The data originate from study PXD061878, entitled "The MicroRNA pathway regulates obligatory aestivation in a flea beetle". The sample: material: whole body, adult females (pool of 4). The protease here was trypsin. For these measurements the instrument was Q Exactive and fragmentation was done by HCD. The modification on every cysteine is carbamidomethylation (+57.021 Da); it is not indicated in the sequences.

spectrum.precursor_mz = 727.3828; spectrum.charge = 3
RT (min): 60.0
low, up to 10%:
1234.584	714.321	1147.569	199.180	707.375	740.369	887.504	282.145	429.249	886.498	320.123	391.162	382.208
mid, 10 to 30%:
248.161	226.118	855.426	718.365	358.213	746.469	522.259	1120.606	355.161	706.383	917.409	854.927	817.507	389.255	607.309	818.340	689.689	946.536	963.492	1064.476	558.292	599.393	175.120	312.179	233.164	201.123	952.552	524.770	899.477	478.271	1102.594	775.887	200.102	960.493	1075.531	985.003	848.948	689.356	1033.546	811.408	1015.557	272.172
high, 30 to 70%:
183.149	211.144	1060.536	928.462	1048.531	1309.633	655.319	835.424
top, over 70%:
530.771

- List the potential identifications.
  KLFPLFAESSPQEVEMVTK [0.99]

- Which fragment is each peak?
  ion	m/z
y2	248.161
int PQE	355.161
int LFP	358.213
b3	389.255
int PLFA	429.249
y4	478.271
y9-NH3 2+	522.259
y9 2+	530.771
int PLFAE	558.292
b5	599.393
y5	607.309
y6-NH3	689.356
y6	706.383
y7	835.424
b8	946.536
y8	963.492
b9-H2O	1015.557
y9	1060.536
b10-H2O	1102.594
b10	1120.606
y10	1147.569

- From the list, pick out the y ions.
  y2, y4, y5, y6, y7, y8, y9 and y10.

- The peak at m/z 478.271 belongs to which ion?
  The annotation at m/z 478.271 is y4, which stands for the last 4 residues (MVTK), charge 1+.